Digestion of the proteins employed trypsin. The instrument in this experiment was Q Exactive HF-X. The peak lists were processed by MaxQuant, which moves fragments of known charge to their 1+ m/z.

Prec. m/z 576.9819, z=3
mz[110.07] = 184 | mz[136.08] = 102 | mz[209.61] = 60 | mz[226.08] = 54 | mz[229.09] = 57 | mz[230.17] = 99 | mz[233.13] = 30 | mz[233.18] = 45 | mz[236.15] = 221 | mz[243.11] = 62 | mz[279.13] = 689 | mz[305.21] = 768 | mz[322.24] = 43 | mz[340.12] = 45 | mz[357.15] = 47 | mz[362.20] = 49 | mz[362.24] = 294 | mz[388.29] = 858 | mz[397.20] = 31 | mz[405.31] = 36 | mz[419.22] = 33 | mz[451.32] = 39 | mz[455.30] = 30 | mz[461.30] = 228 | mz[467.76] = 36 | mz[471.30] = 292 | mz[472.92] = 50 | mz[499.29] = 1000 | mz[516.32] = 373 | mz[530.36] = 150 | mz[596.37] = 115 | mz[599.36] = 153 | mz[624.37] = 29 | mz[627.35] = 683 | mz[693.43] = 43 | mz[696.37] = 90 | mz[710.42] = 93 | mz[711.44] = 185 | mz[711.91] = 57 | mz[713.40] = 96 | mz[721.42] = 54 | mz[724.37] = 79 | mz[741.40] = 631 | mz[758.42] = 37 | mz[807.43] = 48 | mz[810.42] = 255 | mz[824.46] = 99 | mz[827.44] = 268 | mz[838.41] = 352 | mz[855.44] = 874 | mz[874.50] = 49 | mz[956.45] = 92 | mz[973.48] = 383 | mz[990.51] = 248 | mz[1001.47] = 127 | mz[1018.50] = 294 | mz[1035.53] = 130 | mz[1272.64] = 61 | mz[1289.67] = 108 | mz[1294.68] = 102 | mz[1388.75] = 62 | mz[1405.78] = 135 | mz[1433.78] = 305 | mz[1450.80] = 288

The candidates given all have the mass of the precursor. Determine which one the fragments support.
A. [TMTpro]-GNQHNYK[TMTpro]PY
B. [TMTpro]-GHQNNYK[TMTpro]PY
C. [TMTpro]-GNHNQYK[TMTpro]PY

B
Counting the matched b and y ions gives 8 for A, 10 for B and 7 for C.

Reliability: firm, 99%
Assignments: [(279.13, "y2"), (711.44, "y3"), (874.50, "y4"), (362.24, "b1"), (499.29, "b2"), (627.35, "b3"), (741.40, "b4"), (855.44, "b5"), (1018.50, "b6"), (1450.80, "b7"), (693.43, "y3-H2O"), (724.37, "b4-NH3"), (362.20, "b4-H2O++"), (838.41, "b5-NH3"), (419.22, "b5-H2O++"), (1001.47, "b6-NH3"), (1433.78, "b7-NH3"), (471.30, "a2"), (599.36, "a3"), (713.40, "a4"), (827.44, "a5"), (990.51, "a6"), (229.09, "internal NN"), (243.11, "internal QN"), (357.15, "internal QNN"), (530.36, "internal K[TMTpro]P"), (596.37, "internal YK[TMTpro]"), (710.42, "internal NYK[TMTpro]"), (824.46, "internal NNYK[TMTpro]"), (110.07, "imm. H"), (136.08, "imm. Y"), (305.21, "intact tag")]